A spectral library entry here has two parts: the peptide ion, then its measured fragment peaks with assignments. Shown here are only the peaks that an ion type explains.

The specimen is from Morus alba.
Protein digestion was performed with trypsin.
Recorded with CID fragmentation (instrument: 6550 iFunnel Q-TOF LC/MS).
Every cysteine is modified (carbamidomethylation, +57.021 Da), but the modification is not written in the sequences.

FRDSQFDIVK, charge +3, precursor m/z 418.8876
72.08	256 [immonium V]
84.04	226 [immonium Q-NH3]
84.08	197 [immonium K-NH3]
86.10	666 [immonium L/I]
120.08	999 [immonium F]
147.11	501 [y1]
246.19	411 [y2]
304.17	206 [b2]
317.65	302 [b5^2]
359.26	319 [y3]
440.19	146 [b7-NH3^2]
467.23	164 [y8-H2O^2]
474.29	407 [y4]
488.22	191 [b4-H2O]
496.23	271 [b8-H2O^2]
506.23	304 [b4]
621.36	682 [y5]
634.29	644 [b5]
Conf.: 0.90
Also possible: FRDSQFDLVK: 0.10

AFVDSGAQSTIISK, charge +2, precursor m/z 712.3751
72.08	439 [immonium V]
129.10	73 [y1-H2O]
147.11	170 [y1]
191.12	455 [a2]
215.10	109 [int VD]
216.10	119 [int QS]
219.11	999 [b2]
234.14	546 [y2]
318.18	315 [b3]
347.23	192 [y3]
460.31	183 [y4]
561.36	64 [y5]
577.26	131 [b6]
594.31	149 [y12-H2O^2]
603.33	164 [y12^2]
603.82	169 [y12^2+i]
648.39	129 [y6]
676.86	64 [y13^2]
703.87	148 [prec-NH3^2]
759.43	89 [y7-NH3]
776.45	120 [y7]
847.49	153 [y8]
904.51	164 [y9]
991.55	148 [y10]
1077.50	71 [b11]
1106.57	441 [y11]
1190.59	126 [b12]
1205.63	205 [y12]
Conf.: 0.99